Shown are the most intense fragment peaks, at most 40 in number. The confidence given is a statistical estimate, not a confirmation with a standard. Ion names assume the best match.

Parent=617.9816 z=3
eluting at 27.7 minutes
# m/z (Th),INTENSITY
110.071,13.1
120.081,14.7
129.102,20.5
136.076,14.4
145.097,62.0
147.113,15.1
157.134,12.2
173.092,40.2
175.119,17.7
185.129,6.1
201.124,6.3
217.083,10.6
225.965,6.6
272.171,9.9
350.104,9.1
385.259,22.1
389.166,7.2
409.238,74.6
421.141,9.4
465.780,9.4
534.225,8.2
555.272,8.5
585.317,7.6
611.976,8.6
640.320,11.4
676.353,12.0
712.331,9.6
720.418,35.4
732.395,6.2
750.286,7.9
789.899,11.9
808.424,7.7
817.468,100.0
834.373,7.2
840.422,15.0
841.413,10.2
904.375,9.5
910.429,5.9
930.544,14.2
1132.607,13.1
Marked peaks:
m/z 175.12: y1
m/z 385.26: y3
m/z 720.42: y6
m/z 817.47: y7
m/z 409.24: y7++
m/z 930.54: y8
m/z 465.78: y8++
m/z 1132.61: y10
m/z 640.32: y11++
m/z 732.40: y13++
m/z 789.90: y14++
m/z 840.42: y15++
m/z 173.09: b2
m/z 389.17: b4
m/z 808.42: y15-CH4SO++
m/z 555.27: b6-H2O
m/z 904.38: b9-H2O
m/z 145.10: a2
m/z 611.98: precursor-H2O+++
m/z 157.13: int. LA-CO
m/z 185.13: int. LA
m/z 217.08: int. TD
m/z 350.10: int. M(+15.99)SD
m/z 421.14: int. AM(+15.99)SD
m/z 110.07: imm(H)
Best hit: TATDLAM(+15.99)SDLPPTHPIR
ID confidence: confident
Calculated monoisotopic mass: 1850.9196 Da | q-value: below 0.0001 | Neutral mass: 1850.923 Da

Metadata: Sample species: Scophthalmus maximus. Sample conditions: material: liver lipid droplets; time: 48 hours post-injection; treatment: PBS injection (control). Digestion was done with trypsin. Fragmentation by HCD; spectra measured on Q Exactive HF.